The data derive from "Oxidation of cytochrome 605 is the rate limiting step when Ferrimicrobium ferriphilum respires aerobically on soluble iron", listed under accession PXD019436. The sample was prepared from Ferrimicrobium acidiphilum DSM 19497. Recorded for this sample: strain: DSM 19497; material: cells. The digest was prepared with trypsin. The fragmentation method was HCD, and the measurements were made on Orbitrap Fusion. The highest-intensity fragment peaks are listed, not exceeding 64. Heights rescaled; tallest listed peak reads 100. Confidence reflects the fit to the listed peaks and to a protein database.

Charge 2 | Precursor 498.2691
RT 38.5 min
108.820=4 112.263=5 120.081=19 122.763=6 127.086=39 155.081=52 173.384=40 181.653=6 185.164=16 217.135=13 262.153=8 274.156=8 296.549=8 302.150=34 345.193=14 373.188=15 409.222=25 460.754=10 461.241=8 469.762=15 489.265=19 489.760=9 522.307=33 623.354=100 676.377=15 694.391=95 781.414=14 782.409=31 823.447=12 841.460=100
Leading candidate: GPFATLFSR, probability 99%
Mods: none; Elemental formula: C47H70N12O12; Error: +0.0 ppm; Backbone bonds with an ion: 7 of 8; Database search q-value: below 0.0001; Protein's organism: Ferrimicrobium acidiphilum; Residues whose order the peaks leave open: S8-R9
Labelled peaks:
120.081	immonium F
127.086	a2
155.081	b2
262.153	y2
274.156	a3
302.150	b3
345.193	a4
373.188	b4
409.222	y3
460.754	y8-H2O++
461.241	y8-NH3++
469.762	y8++
489.265	precursor-H2O++
489.760	precursor-NH3++
522.307	y4
623.354	y5
676.377	y6-H2O
694.391	y6
823.447	y7-H2O
841.460	y7